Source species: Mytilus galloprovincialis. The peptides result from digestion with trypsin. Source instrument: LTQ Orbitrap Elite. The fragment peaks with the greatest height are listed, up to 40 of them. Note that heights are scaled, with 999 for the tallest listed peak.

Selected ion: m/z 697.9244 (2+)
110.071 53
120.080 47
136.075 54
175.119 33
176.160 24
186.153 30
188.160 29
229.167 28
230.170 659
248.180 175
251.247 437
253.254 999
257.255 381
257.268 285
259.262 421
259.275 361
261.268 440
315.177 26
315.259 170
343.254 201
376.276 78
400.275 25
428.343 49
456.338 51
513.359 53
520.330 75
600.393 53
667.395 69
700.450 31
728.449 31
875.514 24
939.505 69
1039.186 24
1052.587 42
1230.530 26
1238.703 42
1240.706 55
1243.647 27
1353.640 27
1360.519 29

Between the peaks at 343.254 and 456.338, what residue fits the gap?
The gap is 113.084, which matches leucine or isoleucine (L/I), residue mass 113.084.

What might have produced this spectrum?
[+229.1629]-IIGSQFGSK[+229.1629] (99%)

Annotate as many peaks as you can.
376.276 = y1, 520.330 = y3, 667.395 = y4, 939.505 = y7, 1052.587 = y8, 343.254 = b1, 456.338 = b2, 513.359 = b3, 600.393 = b4, 728.449 = b5, 875.514 = b6, 315.259 = a1, 428.343 = a2, 700.450 = a5, 120.080 = imm F, 230.170 = whole tag

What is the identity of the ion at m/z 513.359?
Peak m/z 513.359 -> b3: the first 3 residues (IIG), charge 1+.